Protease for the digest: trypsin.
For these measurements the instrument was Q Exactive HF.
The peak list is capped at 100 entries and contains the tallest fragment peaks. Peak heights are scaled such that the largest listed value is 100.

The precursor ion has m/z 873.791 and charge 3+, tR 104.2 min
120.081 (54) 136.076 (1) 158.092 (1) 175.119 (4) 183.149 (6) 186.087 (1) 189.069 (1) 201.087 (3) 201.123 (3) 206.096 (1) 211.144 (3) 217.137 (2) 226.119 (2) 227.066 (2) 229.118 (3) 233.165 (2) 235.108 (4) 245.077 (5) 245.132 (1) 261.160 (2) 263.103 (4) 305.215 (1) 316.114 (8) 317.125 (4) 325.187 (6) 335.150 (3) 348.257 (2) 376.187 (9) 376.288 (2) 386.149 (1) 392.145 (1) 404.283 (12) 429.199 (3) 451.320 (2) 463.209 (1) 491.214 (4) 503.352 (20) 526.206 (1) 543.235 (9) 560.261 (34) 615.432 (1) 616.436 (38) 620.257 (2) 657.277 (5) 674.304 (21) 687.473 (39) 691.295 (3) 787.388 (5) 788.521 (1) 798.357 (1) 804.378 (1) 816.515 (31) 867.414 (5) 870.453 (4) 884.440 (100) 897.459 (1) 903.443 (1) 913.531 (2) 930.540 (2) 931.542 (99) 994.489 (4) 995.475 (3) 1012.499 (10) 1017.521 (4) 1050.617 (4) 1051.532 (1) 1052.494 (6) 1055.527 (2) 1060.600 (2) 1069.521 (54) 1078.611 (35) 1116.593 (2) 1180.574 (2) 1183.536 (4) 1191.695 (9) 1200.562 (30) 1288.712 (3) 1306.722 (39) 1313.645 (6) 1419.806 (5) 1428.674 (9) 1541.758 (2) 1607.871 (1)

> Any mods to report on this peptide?
Yes; a TMTpro tag on the N-terminus and carbamidomethylation on C19.

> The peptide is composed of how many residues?
A total of 20 residues.

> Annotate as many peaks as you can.
175.119 = y1 | 335.150 = y2 | 463.209 = y3 | 560.261 = y4 | 674.304 = y5 | 787.388 = y6 | 884.440 = y7 | 1012.499 = y8 | 1069.521 = y9 | 1200.562 = y10 | 1313.645 = y11 | 1428.674 = y12 | 1541.758 = y13 | 404.283 = b1 | 503.352 = b2 | 616.436 = b3 | 687.473 = b4 | 816.515 = b5 | 931.542 = b6 | 1078.611 = b7 | 1191.695 = b8 | 1306.722 = b9 | 1419.806 = b10 | 1607.871 = b12 | 158.092 = y1-17 | 543.235 = y4-17 | 657.277 = y5-17 | 867.414 = y7-17 | 995.475 = y8-17 | 1052.494 = y9-17 | 1183.536 = y10-17 | 913.531 = b6-18 | 1060.600 = b7-18 | 1288.712 = b9-18 | 376.288 = a1 | 788.521 = a5 | 1050.617 = a7 | 183.149 = internal PI-28 | 186.087 = internal GQ | 189.069 = internal MG | 201.087 = internal AE | 201.123 = internal LD-28 | 211.144 = internal PI | 217.137 = internal IM-28 | 226.119 = internal QP | 227.066 = internal ED-18 | 229.118 = internal LD | 233.165 = internal FL-28 | 235.108 = internal DF-28 | 245.077 = internal ED | 245.132 = internal IM | 261.160 = internal FL | 263.103 = internal DF | 316.114 = internal AED | 325.187 = internal PIN | 376.187 = internal DFL | 386.149 = internal PQC[+57.0215] | 392.145 = internal EDF | 429.199 = internal LAED | 491.214 = internal DFLD | 120.081 = Imm-F | 305.215 = tag ion

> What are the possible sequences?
{"[+304.2071]-VVLAEDFLDIMGQPINPQC[+57.0215]R": "very high, 99%"}

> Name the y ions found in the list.
y1, y2, y3, y4, y5, y6, y7, y8, y9, y10, y11, y12 and y13.

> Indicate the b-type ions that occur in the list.
b1, b2, b3, b4, b5, b6, b7, b8, b9, b10 and b12.